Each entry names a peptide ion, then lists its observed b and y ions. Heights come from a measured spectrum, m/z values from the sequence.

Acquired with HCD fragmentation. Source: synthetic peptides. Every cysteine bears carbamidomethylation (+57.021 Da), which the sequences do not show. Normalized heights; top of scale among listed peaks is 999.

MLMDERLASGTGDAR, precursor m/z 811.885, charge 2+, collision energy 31
175.119 62 y1
245.132 62 b2
246.156 999 y2
502.268 62 y10²⁺
566.789 406 y11²⁺
663.306 31 y7
734.343 62 y8
847.427 62 y9
1377.614 312 b13
1378.638 250 y13

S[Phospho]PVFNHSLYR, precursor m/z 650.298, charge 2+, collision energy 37
175.119 250 y1
265.058 40 b2
338.182 170 y2
364.127 100 b3
395.204 50 y6²⁺
451.266 60 y3
468.738 70 y7²⁺
518.272 20 y8²⁺
538.298 290 y4
566.799 70 y9²⁺
675.357 290 y5
789.400 350 y6
936.469 999 y7
1035.537 140 y8

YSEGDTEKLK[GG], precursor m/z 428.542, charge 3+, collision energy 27
251.103 779 b2
261.156 440 y1
366.716 90 y5²⁺
374.240 310 y2
380.145 60 b3
424.230 150 y6²⁺
437.167 40 b4
452.740 80 y7²⁺
502.335 390 y3
517.262 80 y8²⁺
552.194 160 b5
560.778 120 y9²⁺
631.377 340 y4
732.425 390 y5
847.452 999 y6
904.473 899 y7
910.379 40 b8
1023.463 50 b9

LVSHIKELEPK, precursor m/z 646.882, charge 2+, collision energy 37
147.113 190 y1
213.160 100 b2
244.166 999 y2
300.192 20 b3
373.208 20 y3
437.251 270 b4
486.292 50 y4
497.290 90 y8²⁺
540.806 140 y9²⁺
550.335 180 b5
590.340 40 y10²⁺
615.335 90 y5
678.430 30 b6
743.430 190 y6
807.472 70 b7
856.514 150 y7
920.556 90 b8
993.573 30 y8
1049.599 110 b9
1080.605 90 y9